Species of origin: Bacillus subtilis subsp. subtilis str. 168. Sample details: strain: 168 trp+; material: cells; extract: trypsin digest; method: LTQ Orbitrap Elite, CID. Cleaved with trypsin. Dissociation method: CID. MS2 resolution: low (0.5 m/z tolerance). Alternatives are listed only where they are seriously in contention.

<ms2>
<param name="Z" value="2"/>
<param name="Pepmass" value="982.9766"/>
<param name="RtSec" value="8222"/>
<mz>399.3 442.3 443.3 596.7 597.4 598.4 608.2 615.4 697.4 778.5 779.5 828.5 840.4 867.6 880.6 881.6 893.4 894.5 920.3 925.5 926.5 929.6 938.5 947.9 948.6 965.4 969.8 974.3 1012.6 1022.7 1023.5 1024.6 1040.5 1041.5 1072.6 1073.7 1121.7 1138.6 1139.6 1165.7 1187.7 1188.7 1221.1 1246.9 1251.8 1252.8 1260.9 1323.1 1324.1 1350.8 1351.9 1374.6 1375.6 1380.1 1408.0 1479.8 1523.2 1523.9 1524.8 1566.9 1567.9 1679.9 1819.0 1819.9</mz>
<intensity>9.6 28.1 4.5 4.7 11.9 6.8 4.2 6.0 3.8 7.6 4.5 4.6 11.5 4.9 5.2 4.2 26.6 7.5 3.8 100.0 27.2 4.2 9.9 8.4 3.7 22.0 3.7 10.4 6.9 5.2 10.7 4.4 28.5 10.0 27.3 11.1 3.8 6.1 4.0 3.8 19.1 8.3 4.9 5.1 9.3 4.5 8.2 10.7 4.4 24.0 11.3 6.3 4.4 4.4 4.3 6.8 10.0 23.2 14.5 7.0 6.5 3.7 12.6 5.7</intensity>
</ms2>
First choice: [Carbamidomethyl]-DLLSEYDFPGDDVPVVK
Match probability: 70%
Competing matches: anything else, 30%
Neutral mass: 1963.939 Da
Identified fragments: 442.3 = y4; 828.5 = y8; 925.5 = y9; 1072.6 = y10; 1187.7 = y11; 1350.8 = y12; 1479.8 = y13; 1566.9 = y14; 1679.9 = y15; 840.4 = y15++; 399.3 = b3; 615.4 = b5; 778.5 = b6; 893.4 = b7; 1040.5 = b8; 1523.9 = b13; 1819.0 = b16; 597.4 = b5-H2O; 1012.6 = a8; 974.3 = precursor-H2O++; 443.3 = y4 isotope; 779.5 = b6 isotope; 894.5 = b7 isotope; 926.5 = y9 isotope; 1041.5 = b8 isotope; 1073.7 = y10 isotope; 1188.7 = y11 isotope; 1351.9 = y12 isotope; 1524.8 = b13 isotope; 1567.9 = y14 isotope; 1819.9 = b16 isotope